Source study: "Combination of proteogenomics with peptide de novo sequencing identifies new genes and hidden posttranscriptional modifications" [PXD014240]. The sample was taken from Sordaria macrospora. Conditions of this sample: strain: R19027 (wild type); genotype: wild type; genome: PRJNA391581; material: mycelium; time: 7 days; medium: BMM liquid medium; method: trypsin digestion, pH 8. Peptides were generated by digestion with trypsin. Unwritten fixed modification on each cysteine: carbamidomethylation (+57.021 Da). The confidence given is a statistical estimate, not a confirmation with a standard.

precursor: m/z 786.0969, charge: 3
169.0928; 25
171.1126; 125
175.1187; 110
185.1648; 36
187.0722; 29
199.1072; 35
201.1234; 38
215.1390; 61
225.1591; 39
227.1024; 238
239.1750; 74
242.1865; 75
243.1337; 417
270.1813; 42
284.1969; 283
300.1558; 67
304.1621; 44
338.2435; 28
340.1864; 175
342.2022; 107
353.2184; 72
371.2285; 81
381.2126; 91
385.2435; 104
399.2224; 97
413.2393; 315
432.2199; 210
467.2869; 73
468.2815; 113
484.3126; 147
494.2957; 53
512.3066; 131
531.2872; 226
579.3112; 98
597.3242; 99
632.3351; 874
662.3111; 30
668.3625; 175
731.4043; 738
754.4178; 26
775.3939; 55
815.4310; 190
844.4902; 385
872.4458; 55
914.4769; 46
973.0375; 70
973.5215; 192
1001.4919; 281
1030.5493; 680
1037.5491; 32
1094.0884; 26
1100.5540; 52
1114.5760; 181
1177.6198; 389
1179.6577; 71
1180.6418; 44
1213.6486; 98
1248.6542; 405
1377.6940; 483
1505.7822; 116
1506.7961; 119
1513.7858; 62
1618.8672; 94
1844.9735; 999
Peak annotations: 171.1126 (b2), 175.1187 (y1), 187.0722 (int GE), 199.1072 (int PE-CO), 201.1234 (int VT), 215.1390 (int LE-CO), 227.1024 (int PE), 242.1865 (int LK), 243.1337 (int LE), 284.1969 (b3), 300.1558 (int GEL), 304.1621 (y2), 340.1864 (int PEL), 342.2022 (int LEV), 353.2184 (int ELK-H2O), 371.2285 (int ELK), 385.2435 (a4), 399.2224 (int GELV), 413.2393 (b4), 432.2199 (y3), 468.2815 (int PELK), 484.3126 (a5), 494.2957 (b5-H2O), 512.3066 (b5), 531.2872 (y4), 597.3242 (int PELKE), 632.3351 (y5), 668.3625 (int PELKEA), 731.4043 (y6), 844.4902 (y7), 914.4769 (y16-NH3++), 973.5215 (y8), 1030.5493 (y9), 1177.6198 (y10), 1179.6577 (b11), 1248.6542 (y11), 1377.6940 (y12), 1505.7822 (y13), 1506.7961 (y13 iso1), 1618.8672 (y14), 1844.9735 (y16)
First choice: GLLEVPELKEAFGELVTVQER (confident, 99%)
Mods: none | Chemical formula: C106H174N26O34 | Precursor mass error: +0.1 ppm | Bond coverage: 18 of 20 | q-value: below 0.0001 | From protein: Glutathione S-transferase (SMACR_07466, A0A8S8ZD03) | Position in protein: 203-223 | Organism: Sordaria macrospora | Residues whose order the peaks leave open: G1-L2, P6-E7